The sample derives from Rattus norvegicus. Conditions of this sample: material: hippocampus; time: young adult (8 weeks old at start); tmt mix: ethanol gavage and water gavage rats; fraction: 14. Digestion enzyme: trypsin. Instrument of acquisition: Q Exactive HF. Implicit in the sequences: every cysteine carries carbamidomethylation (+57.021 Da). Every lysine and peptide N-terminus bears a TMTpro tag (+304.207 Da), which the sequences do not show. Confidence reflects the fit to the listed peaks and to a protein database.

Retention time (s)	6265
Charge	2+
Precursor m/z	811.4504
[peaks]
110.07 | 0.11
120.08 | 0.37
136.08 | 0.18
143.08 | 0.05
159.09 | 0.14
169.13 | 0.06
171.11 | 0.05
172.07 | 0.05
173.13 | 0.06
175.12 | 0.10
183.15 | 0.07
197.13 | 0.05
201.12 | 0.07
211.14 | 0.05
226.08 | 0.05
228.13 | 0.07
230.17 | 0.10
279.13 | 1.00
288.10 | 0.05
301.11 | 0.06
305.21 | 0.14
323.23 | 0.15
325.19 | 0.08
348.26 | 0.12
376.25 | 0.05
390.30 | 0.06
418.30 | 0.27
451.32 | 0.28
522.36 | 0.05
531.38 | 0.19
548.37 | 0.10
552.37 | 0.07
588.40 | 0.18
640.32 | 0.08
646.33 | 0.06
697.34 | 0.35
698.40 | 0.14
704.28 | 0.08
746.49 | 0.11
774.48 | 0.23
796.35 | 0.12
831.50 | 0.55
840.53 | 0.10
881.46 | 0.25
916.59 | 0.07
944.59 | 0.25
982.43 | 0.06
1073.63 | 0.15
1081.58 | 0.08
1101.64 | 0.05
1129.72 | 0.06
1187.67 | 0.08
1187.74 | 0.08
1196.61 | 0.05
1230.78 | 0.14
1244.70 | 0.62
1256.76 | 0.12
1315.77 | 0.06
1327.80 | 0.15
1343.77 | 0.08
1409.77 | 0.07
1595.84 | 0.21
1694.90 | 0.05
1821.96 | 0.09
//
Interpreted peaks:
- y2 +PY, 279.13
- b1 +I, 418.30
- b2 +L, 531.38
- b3 +G, 588.40
- b4 +W, 774.48
- b5 +G, 831.50
- b6 +I, 944.59
- b7 +E, 1073.63
- b8 +N, 1187.67
- b9 +G, 1244.70
- b10 +V, 1343.77
- a1, 390.30
- a4, 746.49
- a6, 916.59
- a10, 1315.77
- internal-VP-CO, 169.13
- internal-LG, 171.11
- internal-NG, 172.07
- internal-VP, 197.13
- internal-ENG, 301.11
- Y immonium, 136.08
- W immonium, 159.09
- cleaved tag, 305.21
Match: ILGWGIENGVPY
Match probability: 99%
PTMs: only the fixed ones | Error: +1.6 ppm | Explained intensity: 51% | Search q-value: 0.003 | Source protein: Cathepsin B (Ctsb, P00787) | Organism: Rattus norvegicus | Specificity: one end was not made by the enzyme | Order taken from the database: P11-Y12